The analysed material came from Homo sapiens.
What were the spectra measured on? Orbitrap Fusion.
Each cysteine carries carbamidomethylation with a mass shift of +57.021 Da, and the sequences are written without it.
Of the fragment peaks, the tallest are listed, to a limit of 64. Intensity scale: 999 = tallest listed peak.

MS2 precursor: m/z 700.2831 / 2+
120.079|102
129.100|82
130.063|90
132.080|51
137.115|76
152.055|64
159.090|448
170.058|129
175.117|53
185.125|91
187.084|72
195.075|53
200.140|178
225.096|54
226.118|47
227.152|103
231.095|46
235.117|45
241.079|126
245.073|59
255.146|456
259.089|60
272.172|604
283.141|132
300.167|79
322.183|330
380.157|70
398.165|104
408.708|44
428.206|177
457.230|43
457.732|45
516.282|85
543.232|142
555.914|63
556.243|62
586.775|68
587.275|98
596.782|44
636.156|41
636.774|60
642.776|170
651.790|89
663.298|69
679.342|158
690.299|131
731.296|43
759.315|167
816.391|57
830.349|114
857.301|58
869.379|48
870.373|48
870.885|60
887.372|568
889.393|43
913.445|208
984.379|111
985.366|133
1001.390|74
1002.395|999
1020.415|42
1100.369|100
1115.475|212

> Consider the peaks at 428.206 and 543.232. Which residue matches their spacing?
It works out to 115.026, which fits aspartate (D) (residue mass 115.027).

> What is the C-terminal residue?
Arginine, symbol R.

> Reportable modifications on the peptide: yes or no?
Yes; phosphorylation on S6 and a heavy SILAC label on R11.

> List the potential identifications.
* WLDGAS[+79.9663]FDNER[+10.0083] (confidence 99%)

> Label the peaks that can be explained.
1002.395 is y9-H3PO4, 272.172 is a2, 887.372 is y8-H3PO4, 159.090 is immonium W, 1115.475 is y10-H3PO4, 428.206 is y3, 759.315 is y6-H3PO4, 543.232 is y4, 690.299 is y5, 830.349 is y7-H3PO4, 120.079 is immonium F, 1100.369 is y9, 185.125 is y1, 300.167 is b2

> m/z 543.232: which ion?
Ion y4 is the peak at m/z 543.232: the last 4 residues (DNER), charge 1+.

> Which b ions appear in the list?
b2.

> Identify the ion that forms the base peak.
m/z 1002.395 is identified as y9-H3PO4, representing the last 9 residues (DGASFDNER), charge 1+ after loss of phosphoric acid.

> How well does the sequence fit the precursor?
That is an error of +2.5 ppm, since the calculated m/z is 700.2813.